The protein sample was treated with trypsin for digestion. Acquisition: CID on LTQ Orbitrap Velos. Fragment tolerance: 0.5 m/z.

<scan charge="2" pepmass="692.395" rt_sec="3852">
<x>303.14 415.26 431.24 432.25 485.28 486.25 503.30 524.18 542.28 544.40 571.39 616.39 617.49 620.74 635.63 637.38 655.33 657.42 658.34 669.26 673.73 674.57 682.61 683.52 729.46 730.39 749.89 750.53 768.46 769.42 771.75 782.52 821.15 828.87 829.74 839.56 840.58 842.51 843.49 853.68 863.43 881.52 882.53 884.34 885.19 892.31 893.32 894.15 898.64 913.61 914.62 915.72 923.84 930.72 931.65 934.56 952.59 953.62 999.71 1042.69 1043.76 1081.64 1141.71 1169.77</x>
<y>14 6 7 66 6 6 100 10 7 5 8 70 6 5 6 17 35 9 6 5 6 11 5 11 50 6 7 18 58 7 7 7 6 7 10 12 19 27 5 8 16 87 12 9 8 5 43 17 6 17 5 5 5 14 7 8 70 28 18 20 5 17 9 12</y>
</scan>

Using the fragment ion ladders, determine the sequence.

Taking the precursor at m/z 692.395 with its charge of 2+, we get a neutral mass of 1382.775 Da.

y fragments, read from the C-terminus, starting with one water and one proton (19.018):
y2 303.14: +284.12 = a gap (could be F + H, or H + M(+15.99), or K/Q + R, in either order)
y3 432.25: +129.11 = E
y4 503.30: +71.05 = A
y5 616.39: +113.09 = L/I
y6 729.46: +113.07 = L/I
y7 842.51: +113.05 = L/I
y8 913.61: +71.10 = A
y9 1042.69: +129.08 = E
y10 1141.71: +99.02 = V
What remains between the final y ion and the whole peptide (MH+)? 242.07 = a gap (could be E + L/I, or K/Q + N, in either order)

b series (read from the N-terminus; start 1.007, a proton):
b 542.28: +541.27 = a gap, not read here
b 655.33: +113.05 = L/I
b 768.46: +113.13 = L/I
b 881.52: +113.06 = L/I
b 952.59: +71.07 = A
b 1081.64: +129.05 = E
Delta mass, final b ion to full peptide (MH+ minus water): 284.13 = a gap (could be F + H, or H + M(+15.99), or K/Q + R, in either order)

These steps get as far as <gap 242.07>VEALLLAE<gap 284.12>, leaving the gaps open. I and L are not distinguished.

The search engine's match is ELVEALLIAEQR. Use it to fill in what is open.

The gap of 242.07 is EL, calculated 242.127.
The gap of 284.12 is QR, calculated 284.160.
The peptide's calculated mass is 1382.777 Da.

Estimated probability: 0.99
Explained peaks: 303.14 is y2, 415.26 is y3-NH3, 432.25 is y3, 485.28 is y4-H2O, 503.30 is y4, 524.18 is b5-H2O, 542.28 is b5, 571.39 is y10++, 616.39 is y5, 617.49 is y5 isotope, 637.38 is b6-H2O, 655.33 is b6, 683.52 is precursor-H2O++, 729.46 is y6, 730.39 is y6 isotope, 750.53 is b7-H2O, 768.46 is b7, 769.42 is b7 isotope, 842.51 is y7, 843.49 is y7 isotope, 881.52 is b8, 882.53 is b8 isotope, 913.61 is y8, 914.62 is y8 isotope, 934.56 is b9-H2O, 952.59 is b9, 953.62 is b9 isotope, 1042.69 is y9, 1043.76 is y9 isotope, 1081.64 is b10, 1141.71 is y10